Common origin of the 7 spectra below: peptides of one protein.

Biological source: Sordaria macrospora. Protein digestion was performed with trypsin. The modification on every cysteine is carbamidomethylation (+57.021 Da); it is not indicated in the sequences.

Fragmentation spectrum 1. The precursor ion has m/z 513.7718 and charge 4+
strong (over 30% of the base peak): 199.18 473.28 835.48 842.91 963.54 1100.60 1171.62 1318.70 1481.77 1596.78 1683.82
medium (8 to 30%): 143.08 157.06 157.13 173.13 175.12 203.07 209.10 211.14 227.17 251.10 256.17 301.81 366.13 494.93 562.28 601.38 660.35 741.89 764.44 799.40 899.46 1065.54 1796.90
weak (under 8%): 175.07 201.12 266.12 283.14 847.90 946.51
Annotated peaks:
  175.12 y1 +R
  473.28 y4 +GQL
  601.38 y5 +K
  764.44 y6 +Y
  835.48 y7 +A
  963.54 y8 +Q
  1100.60 y9 +H
  1171.62 y10 +A
  1318.70 y11 +F
  1481.77 y12 +Y
  1596.78 y13 +D
  1683.82 y14 +S
  1796.90 y15 +L
  256.17 b3 +AAL
  946.51 y8-NH3
  173.13 int. LS-CO
  175.07 int. SD-CO
  199.18 int. LL-CO
  201.12 int. LS
  203.07 int. SD
  209.10 int. AH
  227.17 int. LL
  266.12 int. HQ
  366.13 int. SDY
Candidate: AALLSDYFAHQAYKGQLR [confident]

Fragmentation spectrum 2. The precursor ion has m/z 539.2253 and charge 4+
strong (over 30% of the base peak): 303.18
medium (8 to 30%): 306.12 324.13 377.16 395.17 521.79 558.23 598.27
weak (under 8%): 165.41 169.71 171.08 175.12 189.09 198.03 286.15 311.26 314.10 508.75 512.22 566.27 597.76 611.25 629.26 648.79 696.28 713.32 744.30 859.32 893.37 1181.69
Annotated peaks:
  175.12 y1 +R
  303.18 y2 +Q
  597.76 y9++
  324.13 b3 +EGH
  395.17 b4 +A
  558.23 b5 +Y
  629.26 b6 +A
  744.30 b7 +D
  859.32 b8 +D
  286.15 y2-NH3
  306.12 b3-H2O
  377.16 b4-H2O
  611.25 b6-H2O
Candidate: EGHAYADDTDQETM(+15.99)RDQR [confident]

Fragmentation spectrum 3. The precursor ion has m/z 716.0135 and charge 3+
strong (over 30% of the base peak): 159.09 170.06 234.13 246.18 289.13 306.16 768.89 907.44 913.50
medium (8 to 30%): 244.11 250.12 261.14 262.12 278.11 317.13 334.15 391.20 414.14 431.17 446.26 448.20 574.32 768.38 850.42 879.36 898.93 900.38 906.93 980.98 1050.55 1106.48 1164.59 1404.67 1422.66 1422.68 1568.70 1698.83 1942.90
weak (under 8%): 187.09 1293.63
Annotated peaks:
  246.18 y2 +VK
  446.26 y4 +AE
  574.32 y5 +Q
  913.50 y8 +PEI
  1050.55 y9 +H
  1164.59 y10 +N
  1293.63 y11 +E
  1422.68 y12 +E
  768.38 y13++ +I
  1698.83 y14 +Y
  906.93 y15++ +N
  334.15 b2 +WF
  448.20 b3 +N
  1404.67 y12-H2O
  1942.90 y16-NH3
  431.17 b3-NH3
  306.16 a2
  250.12 int. NY-CO
  262.12 int. FN
  278.11 int. NY
  391.20 int. NYI
  159.09 Imm-W
Candidate: WFNYIEENHPEIQAEVK [confident]

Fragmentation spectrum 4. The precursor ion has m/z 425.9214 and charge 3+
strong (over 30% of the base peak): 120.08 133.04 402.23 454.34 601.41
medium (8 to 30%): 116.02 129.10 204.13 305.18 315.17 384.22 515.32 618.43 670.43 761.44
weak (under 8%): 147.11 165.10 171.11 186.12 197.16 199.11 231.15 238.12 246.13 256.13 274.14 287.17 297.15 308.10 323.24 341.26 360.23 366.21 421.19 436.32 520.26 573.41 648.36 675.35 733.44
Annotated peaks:
  147.11 y1 +K
  204.13 y2 +G
  305.18 y3 +T
  402.23 y4 +P
  515.32 y5 +I
  675.35 y6 +C
  341.26 b3 +KLV
  454.34 b4 +L
  601.41 b5 +F
  761.44 b6 +C
  129.10 y1-H2O
  186.12 y2-H2O
  287.17 y3-H2O
  384.22 y4-H2O
  323.24 b3-H2O
  436.32 b4-H2O
  573.41 a5
  733.44 a6
  171.11 int. PT-CO
  199.11 int. PT
  238.12 int. PTG-H2O
  256.13 int. PTG
  308.10 int. FC
  360.23 int. VLF
  421.19 int. LFC
  520.26 int. VLFC
  120.08 Imm-F
  133.04 Imm-C(cam)
Candidate: KLVLFCIPTGK [confident]

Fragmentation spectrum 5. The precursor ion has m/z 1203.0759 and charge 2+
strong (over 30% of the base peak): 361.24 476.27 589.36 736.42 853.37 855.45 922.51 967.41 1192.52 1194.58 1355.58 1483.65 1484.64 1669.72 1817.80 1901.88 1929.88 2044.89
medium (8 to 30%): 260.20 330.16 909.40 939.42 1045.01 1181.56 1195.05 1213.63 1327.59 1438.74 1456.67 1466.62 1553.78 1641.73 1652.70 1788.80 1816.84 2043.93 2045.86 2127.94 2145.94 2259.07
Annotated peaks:
  260.20 y2 +LK
  361.24 y3 +T
  476.27 y4 +D
  589.36 y5 +I
  736.42 y6 +F
  922.51 y7 +W
  1213.63 y9 +YQ
  1438.74 y11 +PQ
  853.37 b7
  967.41 b8 +N
  1192.52 b10 +PQ
  1355.58 b11 +Y
  1483.65 b12 +Q
  1669.72 b13 +W
  1929.88 b15 +FI
  2044.89 b16 +D
  2145.94 b17 +T
  1466.62 b12-NH3
  1652.70 b13-NH3
  2127.94 b17-H2O
  1327.59 a11
  1641.73 a13
  1901.88 a15
  330.16 int. IDT
  1484.64 b12 isotope
Candidate: STEYTDRNPQYQWFIDTLK [confident]

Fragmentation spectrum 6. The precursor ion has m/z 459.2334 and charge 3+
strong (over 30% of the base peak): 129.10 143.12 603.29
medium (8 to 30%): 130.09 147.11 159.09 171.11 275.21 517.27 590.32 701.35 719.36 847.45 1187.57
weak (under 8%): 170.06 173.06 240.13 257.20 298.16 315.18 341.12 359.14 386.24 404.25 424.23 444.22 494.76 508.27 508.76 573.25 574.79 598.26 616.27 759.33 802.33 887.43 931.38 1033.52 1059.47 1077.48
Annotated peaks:
  147.11 y1 +K
  275.21 y2 +K
  404.25 y3 +E
  590.32 y5 +GE
  719.36 y6 +E
  847.45 y7 +K
  424.23 y7++
  517.27 y8++ +W
  574.79 y9++ +D
  603.29 y10++ +G
  171.11 b2 +GL
  129.10 y1-H2O
  130.09 y1-NH3
  257.20 y2-H2O
  386.24 y3-H2O
  701.35 y6-H2O
  508.27 y8-H2O++
  508.76 y8-NH3++
  1187.57 y10-H2O
  143.12 a2
  173.06 int. GD
  315.18 int. WK
  359.14 int. GDW
  159.09 Imm-W
Candidate: GLGDWKEGEEKK [confident]

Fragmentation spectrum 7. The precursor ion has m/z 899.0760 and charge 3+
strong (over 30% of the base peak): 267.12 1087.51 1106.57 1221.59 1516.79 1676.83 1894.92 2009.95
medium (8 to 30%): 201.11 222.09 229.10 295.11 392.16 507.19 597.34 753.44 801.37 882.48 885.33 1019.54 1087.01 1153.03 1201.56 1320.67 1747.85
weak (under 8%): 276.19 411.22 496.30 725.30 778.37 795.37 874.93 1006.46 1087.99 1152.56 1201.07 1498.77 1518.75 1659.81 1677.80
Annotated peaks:
  496.30 y4
  597.34 y5 +T
  753.44 y7 +GV
  882.48 y8 +E
  1019.54 y9 +H
  1106.57 y10 +S
  1221.59 y11 +D
  1320.67 y12 +V
  1516.79 y14 +PV
  1676.83 y15 +C
  1747.85 y16 +A
  1894.92 y17 +F
  2009.95 y18 +D
  1087.01 y19++ +Y
  295.11 b2 +MY
  392.16 b3 +P
  1498.77 y14-H2O
  267.12 a2
  201.11 int. PM-CO
  229.10 int. PM
  411.22 int. PVVD
  507.19 int. PMYD
  725.30 int. PMYDFA
Candidate: MYPMYDFACPVVDSHEGVTHALR [confident]

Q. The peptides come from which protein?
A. glutamate--tRNA ligase (SMACR_05130, A0A8S8ZMM9).

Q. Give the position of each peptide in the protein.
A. WFNYIEENHPEIQAEVK (74-90), AALLSDYFAHQAYKGQLR (140-157), EGHAYADDTDQETMRDQR (210-227), MYPMYDFACPVVDSHEGVTHALR (299-321), STEYTDRNPQYQWFIDTLK (322-340), GLGDWKEGEEKK (596-607), KLVLFCIPTGK (607-617).

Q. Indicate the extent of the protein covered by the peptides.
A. Together they cover 117 out of 621 residues (19%).